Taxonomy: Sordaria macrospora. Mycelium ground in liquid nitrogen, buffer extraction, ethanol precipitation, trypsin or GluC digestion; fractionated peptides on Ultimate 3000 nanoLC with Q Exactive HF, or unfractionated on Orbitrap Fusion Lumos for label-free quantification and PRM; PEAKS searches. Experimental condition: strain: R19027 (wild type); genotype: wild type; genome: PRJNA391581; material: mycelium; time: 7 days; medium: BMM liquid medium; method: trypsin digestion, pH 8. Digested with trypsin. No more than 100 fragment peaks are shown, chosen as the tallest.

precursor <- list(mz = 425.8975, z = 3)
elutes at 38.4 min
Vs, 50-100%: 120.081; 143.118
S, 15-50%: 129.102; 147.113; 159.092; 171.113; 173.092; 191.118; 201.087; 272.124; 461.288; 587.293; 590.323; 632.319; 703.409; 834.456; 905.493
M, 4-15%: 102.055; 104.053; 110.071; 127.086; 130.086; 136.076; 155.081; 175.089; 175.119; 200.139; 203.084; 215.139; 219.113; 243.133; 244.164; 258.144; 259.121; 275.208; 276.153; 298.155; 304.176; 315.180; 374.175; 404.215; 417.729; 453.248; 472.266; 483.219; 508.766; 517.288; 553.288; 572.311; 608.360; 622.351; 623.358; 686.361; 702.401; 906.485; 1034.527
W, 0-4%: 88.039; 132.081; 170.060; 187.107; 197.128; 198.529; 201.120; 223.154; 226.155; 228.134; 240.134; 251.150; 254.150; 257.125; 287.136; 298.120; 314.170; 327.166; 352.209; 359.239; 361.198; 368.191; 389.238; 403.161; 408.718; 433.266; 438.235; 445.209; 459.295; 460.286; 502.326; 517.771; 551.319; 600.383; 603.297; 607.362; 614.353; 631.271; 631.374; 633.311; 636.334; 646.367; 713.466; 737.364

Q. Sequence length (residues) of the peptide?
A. 11 residues.

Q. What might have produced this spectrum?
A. {"AVAEAMLEWKK": 0.99}

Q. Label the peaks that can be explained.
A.
a2 143.118
y5 703.409
y7 905.493
y1-H2O 129.102
b2 171.113
imm W 159.092
internal AEA 272.124
y3 461.288
y6 834.456
y1 147.113
y4 590.323
imm E 102.055
y7²⁺ 453.248
y1-NH3 130.086
y9²⁺ 553.288
y2 275.208
y8-H2O²⁺ 508.766
b7 686.361
internal MLE 374.175
imm M 104.053
y4-H2O 572.311
y8 1034.527
y6²⁺ 417.729
internal EAML 445.209
y6-H2O²⁺ 408.718
y8²⁺ 517.771
y5²⁺ 352.209
internal AEAM 403.161

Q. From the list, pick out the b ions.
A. b2 and b7.